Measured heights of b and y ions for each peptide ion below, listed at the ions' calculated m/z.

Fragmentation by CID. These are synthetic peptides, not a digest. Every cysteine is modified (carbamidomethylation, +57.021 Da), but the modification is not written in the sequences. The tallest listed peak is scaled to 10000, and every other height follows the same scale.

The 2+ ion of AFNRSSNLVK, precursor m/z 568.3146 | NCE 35
219.113 : 100 b2
246.181 : 1200 y2
359.265 : 400 y3
389.186 : 400 b7++
402.240 : 300 y7++
445.728 : 1899 b8++
459.262 : 500 y8++
473.308 : 600 y4
489.257 : 800 b4
495.262 : 200 b9++
532.796 : 400 y9++
560.340 : 1200 y5
576.289 : 300 b5
647.372 : 700 y6
663.321 : 400 b6
777.364 : 2700 b7
890.448 : 8901 b8
917.516 : 400 y8
989.516 : 10000 b9

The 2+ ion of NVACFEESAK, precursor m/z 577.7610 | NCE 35
214.119 : 1899 b2
285.156 : 800 b3
305.182 : 300 y3
434.225 : 300 y4
445.186 : 400 b4
471.205 : 300 y8++
520.740 : 200 y9++
563.267 : 300 y5
592.255 : 100 b5
710.336 : 1000 y6
721.297 : 200 b6
850.340 : 200 b7
870.366 : 2500 y7
941.403 : 10000 y8
1008.409 : 200 b9

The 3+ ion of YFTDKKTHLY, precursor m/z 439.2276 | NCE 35
182.081 : 1100 y1
295.165 : 900 y2
311.139 : 2000 b2
331.187 : 200 y5++
395.235 : 7998 y6++
412.187 : 200 b3
452.748 : 200 y7++
503.272 : 10000 y8++
511.259 : 1899 b8++
527.214 : 2100 b4
533.272 : 300 y4
567.801 : 2800 b9++
576.806 : 5498 y9++
661.367 : 300 y5

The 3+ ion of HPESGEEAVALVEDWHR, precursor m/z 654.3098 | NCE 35
235.119 : 2000 b2
249.632 : 400 y3++
307.146 : 400 y4++
312.178 : 933 y2
364.162 : 133 b3
371.667 : 400 y5++
383.654 : 267 b7++
419.172 : 1600 b8++
421.201 : 1067 y6++
468.707 : 4001 b9++
477.743 : 1733 y7++
498.257 : 2401 y3
504.225 : 4801 b10++
513.262 : 2000 y8++
560.767 : 2533 b11++
562.796 : 400 y9++
598.315 : 533 y10++
610.301 : 933 b12++
613.284 : 2666 y4
637.258 : 267 b6
742.327 : 8268 y5
755.868 : 133 y13++
766.300 : 800 b7
799.384 : 3734 y14++
825.376 : 267 b15++
837.337 : 3467 b8
841.395 : 6667 y6
863.905 : 6934 y15++
893.905 : 2000 b16++
912.432 : 10000 y16++
936.406 : 1733 b9
954.479 : 2666 y7
1007.443 : 2799 b10
1025.516 : 2666 y8
1120.527 : 1200 b11
1124.585 : 267 y9
1219.595 : 267 b12
1463.665 : 133 b14

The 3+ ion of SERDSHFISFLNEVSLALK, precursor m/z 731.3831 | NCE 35
244.609 : 200 b4++
260.197 : 500 y2
288.125 : 100 b5++
331.234 : 1000 y3
356.654 : 1899 b6++
373.183 : 300 b3
380.234 : 100 y7++
430.188 : 7798 b7++
437.256 : 200 y8++
444.318 : 1100 y4
486.730 : 9800 b8++
488.210 : 2100 b4
493.798 : 100 y9++
530.246 : 3899 b9++
531.350 : 2800 y5
567.332 : 4600 y10++
575.242 : 500 b5
603.781 : 3701 b10++
610.848 : 400 y11++
630.419 : 3799 y6
660.323 : 7100 b11++
667.390 : 900 y12++
712.301 : 4700 b6
717.344 : 3501 b12++
759.461 : 1700 y7
781.865 : 4900 b13++
809.454 : 300 y14++
831.400 : 2800 b14++
852.970 : 2600 y15++
859.369 : 1600 b7
873.504 : 10000 y8
874.916 : 4600 b15++
910.483 : 400 y16++
931.458 : 1801 b16++
966.976 : 3601 b17++
972.453 : 1300 b8
986.588 : 5898 y9
988.534 : 700 y17++
1023.518 : 3101 b18++
1059.485 : 600 b9
1133.656 : 3000 y10
1206.554 : 100 b10
1220.688 : 6299 y11
1319.638 : 100 b11
1333.773 : 1300 y12
1480.841 : 200 y13

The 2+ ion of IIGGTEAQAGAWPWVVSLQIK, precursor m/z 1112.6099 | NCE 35
388.255 : 100 y3
501.340 : 400 y4
571.309 : 100 b6
588.372 : 1600 y5
642.346 : 300 b7
687.440 : 1000 y6
727.911 : 200 y13++
770.404 : 700 b8
786.508 : 500 y7
841.441 : 1000 b9
898.463 : 400 b10
969.500 : 2100 b11
972.588 : 300 y8
999.526 : 1200 y19++
1056.068 : 100 y20++
1069.641 : 10000 y9
1155.579 : 3101 b12
1255.720 : 5400 y10
1326.757 : 1200 y11
1383.778 : 4199 y12
1438.711 : 300 b14
1454.815 : 2400 y13
1537.780 : 700 b15
1582.874 : 700 y14
1636.848 : 900 b16
1653.911 : 500 y15
1723.880 : 200 b17
1782.954 : 200 y16
1836.964 : 300 b18

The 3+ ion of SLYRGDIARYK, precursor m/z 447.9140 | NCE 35
147.113 : 200 y1
201.123 : 800 b2
269.161 : 200 y4++
310.176 : 100 y2
325.703 : 6001 y5++
346.672 : 100 b6++
438.732 : 700 b8++
466.277 : 300 y3
489.778 : 300 y8++
516.783 : 300 b9++
520.288 : 200 b4
537.314 : 1400 y4
571.309 : 10000 y9++
598.315 : 400 b10++
627.851 : 700 y10++
650.398 : 400 y5
692.336 : 2700 b6
805.420 : 100 b7

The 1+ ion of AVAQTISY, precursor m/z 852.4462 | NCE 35
370.208 : 400 b4
382.197 : 200 y3
471.256 : 1200 b5
483.245 : 400 y4
584.340 : 10000 b6
611.304 : 800 y5
671.372 : 4399 b7
682.341 : 1400 y6
781.409 : 100 y7

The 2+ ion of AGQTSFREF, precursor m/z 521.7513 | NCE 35
166.086 : 1000 y1
257.124 : 1700 b3
295.129 : 800 y2
299.653 : 200 y4++
343.169 : 200 y5++
358.172 : 3201 b4
374.690 : 700 b7++
393.693 : 400 y6++
439.212 : 3701 b8++
445.204 : 2500 b5
451.230 : 3899 y3
457.722 : 4900 y7++
486.233 : 1300 y8++
592.273 : 900 b6
598.298 : 9199 y4
685.330 : 10000 y5
748.374 : 3601 b7
786.378 : 9502 y6
877.416 : 3501 b8
914.437 : 200 y7
971.458 : 200 y8

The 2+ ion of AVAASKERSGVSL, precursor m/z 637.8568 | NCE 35
219.134 : 400 y2
242.150 : 1500 b3
264.661 : 200 b6++
309.682 : 100 y6++
313.187 : 700 b4
329.182 : 300 b7++
400.219 : 600 b5
407.233 : 300 b8++
438.251 : 500 y8++
450.749 : 400 b9++
462.256 : 300 y5
479.259 : 500 b10++
481.767 : 1600 y9++
517.285 : 3000 y10++
528.793 : 5400 b11++
552.804 : 10000 y11++
572.309 : 4199 b12++
602.338 : 2000 y12++
618.357 : 1801 y6
657.357 : 800 b7
747.400 : 3101 y7
813.458 : 800 b8
875.495 : 3000 y8
900.490 : 300 b9
957.511 : 300 b10
962.527 : 3899 y9
1033.564 : 1801 y10
1056.580 : 800 b11
1104.601 : 1100 y11

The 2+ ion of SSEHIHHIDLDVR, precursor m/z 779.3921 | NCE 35
274.187 : 7202 y2
346.162 : 200 b6++
389.214 : 300 y3
441.173 : 1400 b4
502.298 : 2300 y4
554.257 : 2800 b5
559.309 : 100 y9++
617.325 : 1400 y5
627.839 : 1899 y10++
642.802 : 300 b11++
691.316 : 2100 b6
692.336 : 1300 b12++
730.409 : 1801 y6
735.876 : 500 y12++
828.375 : 1300 b7
867.468 : 4099 y7
941.459 : 1600 b8
1004.527 : 7300 y8
1056.486 : 3401 b9
1117.611 : 1400 y9
1169.570 : 400 b10
1254.670 : 100 y10
1284.597 : 10000 b11
1383.713 : 500 y11

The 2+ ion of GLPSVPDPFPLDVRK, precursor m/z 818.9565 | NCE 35
303.214 : 100 y2
355.198 : 100 b4
402.282 : 1000 y3
437.761 : 500 y7++
454.266 : 1801 b5
486.287 : 500 y8++
517.309 : 200 y4
592.327 : 1400 y10++
641.861 : 400 y11++
666.346 : 600 b7
727.446 : 1100 y6
733.904 : 6401 y13++
790.446 : 200 y14++
910.467 : 200 b9
971.567 : 10000 y8
1086.594 : 200 y9
1183.647 : 8701 y10
1235.631 : 500 b12
1282.715 : 100 y11
1369.747 : 100 y12
1466.800 : 100 y13

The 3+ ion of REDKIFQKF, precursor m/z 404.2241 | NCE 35
166.086 : 2300 y1
265.140 : 100 b4++
285.158 : 900 y4++
286.151 : 1500 b2
294.181 : 1100 y2
321.682 : 4099 b5++
341.700 : 3000 y5++
395.216 : 1600 b6++
401.178 : 200 b3
422.240 : 1500 y3
459.246 : 500 b7++
463.261 : 1400 y7++
523.293 : 10000 b8++
529.273 : 5801 b4
569.308 : 6201 y4
642.357 : 400 b5
682.392 : 900 y5
789.425 : 200 b6
917.484 : 300 b7